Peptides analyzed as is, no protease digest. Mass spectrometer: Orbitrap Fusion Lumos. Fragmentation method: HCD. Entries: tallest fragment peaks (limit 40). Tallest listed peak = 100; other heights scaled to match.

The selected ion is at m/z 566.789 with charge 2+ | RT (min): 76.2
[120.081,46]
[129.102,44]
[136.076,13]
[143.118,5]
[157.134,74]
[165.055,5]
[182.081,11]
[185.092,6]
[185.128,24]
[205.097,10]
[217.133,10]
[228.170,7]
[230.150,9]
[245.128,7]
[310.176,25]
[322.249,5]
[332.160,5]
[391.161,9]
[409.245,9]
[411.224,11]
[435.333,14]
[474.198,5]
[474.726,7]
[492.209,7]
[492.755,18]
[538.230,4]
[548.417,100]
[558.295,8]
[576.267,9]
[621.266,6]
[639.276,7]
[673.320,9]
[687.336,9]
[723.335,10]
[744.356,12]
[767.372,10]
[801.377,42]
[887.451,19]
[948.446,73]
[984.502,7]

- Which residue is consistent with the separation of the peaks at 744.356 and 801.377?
  The two peaks differ by 57.021; this matches glycine (G), residue mass 57.021.

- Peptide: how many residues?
  Number of residues: 10.

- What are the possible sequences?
  1) AIFGADFTKY: almost certain, 99%

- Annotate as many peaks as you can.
  120.081  immonium F
136.076  immonium Y
157.134  a2+
182.081  y1+
185.128  b2+
205.097  int. FG
230.150  int. TK
310.176  y2+
391.161  int. FGAD
411.224  y3+
474.726  y8++
558.295  y4+
673.320  y5+
744.356  y6+
801.377  y7+
948.446  y8+
Further peaks fit a co-eluting peptide: FPSIYDVKY/2 at m/z 566.29, with b2+ 245.128, b3+ 332.160, y3+ 409.245, y5+ 687.336, b6+ 723.335, y7+ 887.451, y8+ 984.502